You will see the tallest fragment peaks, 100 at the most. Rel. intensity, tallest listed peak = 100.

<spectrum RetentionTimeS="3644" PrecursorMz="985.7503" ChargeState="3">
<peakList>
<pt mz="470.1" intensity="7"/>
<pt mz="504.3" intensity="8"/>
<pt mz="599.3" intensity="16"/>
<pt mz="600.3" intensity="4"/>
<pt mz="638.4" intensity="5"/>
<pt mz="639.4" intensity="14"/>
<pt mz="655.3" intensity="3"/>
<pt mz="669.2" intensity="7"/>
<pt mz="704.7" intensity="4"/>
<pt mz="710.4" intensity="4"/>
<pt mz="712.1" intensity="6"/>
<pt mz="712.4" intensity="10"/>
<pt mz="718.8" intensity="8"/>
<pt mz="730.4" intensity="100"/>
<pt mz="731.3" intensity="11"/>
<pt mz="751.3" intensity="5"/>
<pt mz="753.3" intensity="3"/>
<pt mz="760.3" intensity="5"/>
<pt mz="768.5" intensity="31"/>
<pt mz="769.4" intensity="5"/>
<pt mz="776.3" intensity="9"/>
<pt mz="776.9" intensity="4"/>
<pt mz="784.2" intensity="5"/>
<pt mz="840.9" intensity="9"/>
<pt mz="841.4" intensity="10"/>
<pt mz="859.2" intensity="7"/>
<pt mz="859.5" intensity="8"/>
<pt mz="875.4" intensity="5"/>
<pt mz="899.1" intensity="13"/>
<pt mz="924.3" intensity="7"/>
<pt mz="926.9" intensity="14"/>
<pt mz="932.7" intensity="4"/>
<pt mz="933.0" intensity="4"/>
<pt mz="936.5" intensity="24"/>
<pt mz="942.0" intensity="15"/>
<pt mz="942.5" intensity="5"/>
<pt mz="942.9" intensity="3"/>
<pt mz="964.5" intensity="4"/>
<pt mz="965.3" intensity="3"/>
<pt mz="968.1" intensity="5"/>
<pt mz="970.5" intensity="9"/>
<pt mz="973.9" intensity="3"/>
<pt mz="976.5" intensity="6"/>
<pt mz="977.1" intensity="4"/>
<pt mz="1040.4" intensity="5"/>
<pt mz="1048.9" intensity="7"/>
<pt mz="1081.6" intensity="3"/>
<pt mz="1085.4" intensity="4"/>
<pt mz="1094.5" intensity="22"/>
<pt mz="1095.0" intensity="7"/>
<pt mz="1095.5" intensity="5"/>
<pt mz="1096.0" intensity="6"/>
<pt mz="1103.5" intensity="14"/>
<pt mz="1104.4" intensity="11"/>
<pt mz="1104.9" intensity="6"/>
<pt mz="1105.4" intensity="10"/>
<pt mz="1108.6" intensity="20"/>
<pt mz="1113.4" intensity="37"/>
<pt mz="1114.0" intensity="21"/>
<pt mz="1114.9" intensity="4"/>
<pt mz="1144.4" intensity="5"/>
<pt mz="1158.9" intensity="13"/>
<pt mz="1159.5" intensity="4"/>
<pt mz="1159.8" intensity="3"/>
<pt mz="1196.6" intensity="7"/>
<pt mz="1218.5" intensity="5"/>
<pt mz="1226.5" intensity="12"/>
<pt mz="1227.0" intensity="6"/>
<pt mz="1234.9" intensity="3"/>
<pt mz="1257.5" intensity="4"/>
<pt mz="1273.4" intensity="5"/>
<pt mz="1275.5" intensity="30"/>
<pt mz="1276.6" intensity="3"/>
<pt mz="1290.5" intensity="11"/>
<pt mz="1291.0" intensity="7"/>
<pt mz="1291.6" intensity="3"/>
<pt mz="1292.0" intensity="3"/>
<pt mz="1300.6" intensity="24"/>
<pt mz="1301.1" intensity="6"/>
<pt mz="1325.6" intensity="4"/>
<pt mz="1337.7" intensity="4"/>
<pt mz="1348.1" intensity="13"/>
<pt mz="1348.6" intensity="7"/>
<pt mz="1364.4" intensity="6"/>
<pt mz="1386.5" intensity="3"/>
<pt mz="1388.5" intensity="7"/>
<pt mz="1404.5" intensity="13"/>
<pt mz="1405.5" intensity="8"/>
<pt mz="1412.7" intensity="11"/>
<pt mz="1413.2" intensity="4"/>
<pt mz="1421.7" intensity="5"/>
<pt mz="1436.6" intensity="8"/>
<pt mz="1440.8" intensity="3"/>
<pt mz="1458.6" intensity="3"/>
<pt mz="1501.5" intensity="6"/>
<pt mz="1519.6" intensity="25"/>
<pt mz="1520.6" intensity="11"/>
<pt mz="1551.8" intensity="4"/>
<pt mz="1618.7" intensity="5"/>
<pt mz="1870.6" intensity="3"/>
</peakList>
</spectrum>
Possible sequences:
1. LNKPADEPAGDNDVDEGDDEEPEKDEL 0.99
Explained intensity: 64%
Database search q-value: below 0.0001
From protein: Calreticulin (AB1Y20_008697, A0AB34IS83)
Location: 365-391
Taxon: Prymnesium parvum
Precursor neutral mass: 2954.229 Da
Marked peaks:
| m/z | ion |
|---|---|
| 504.3 | y4 |
| 639.4 | b6 |
| 712.4 | y6-H2O |
| 730.4 | y6 |
| 731.3 | y6 M+1 |
| 760.3 | y13++ |
| 768.5 | b7 |
| 769.4 | b7 M+1 |
| 776.3 | b15++ |
| 840.9 | b16++ |
| 859.5 | y7 |
| 899.1 | b25+++ |
| 926.9 | b18++ |
| 936.5 | b9 |
| 970.5 | y8-H2O |
| 976.5 | b10-NH3 |
| 1048.9 | b20++ |
| 1094.5 | y20++ |
| 1103.5 | y9 |
| 1104.4 | y9 M+1 |
| 1108.6 | b11 |
| 1113.4 | b21++ |
| 1158.9 | y21++ |
| 1218.5 | y10 |
| 1226.5 | b23++ |
| 1257.5 | y11-H2O |
| 1275.5 | y11 |
| 1276.6 | y11 M+1 |
| 1290.5 | b24++ |
| 1300.6 | y24++ |
| 1337.7 | b13 |
| 1348.1 | b25++ |
| 1404.5 | y12 |
| 1405.5 | y12 M+1 |
| 1412.7 | b26++ or y26-H2O++ |
| 1421.7 | y26++ |
| 1436.6 | b14 |
| 1519.6 | y13 |
| 1520.6 | y13 M+1 |
| 1551.8 | b15 |
| 1618.7 | y14 |

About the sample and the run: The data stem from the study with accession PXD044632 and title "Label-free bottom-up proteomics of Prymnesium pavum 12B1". Sampled organism(s): Prymnesium parvum. Conditions of this sample: strain: 12B1; material: lyophilized cell pellet; extract: tryptic peptides (urea/SDS lysate). Digestion protease: trypsin. Measured on Orbitrap Fusion (CID). Fragment masses are of low resolution, good to about 0.5 m/z.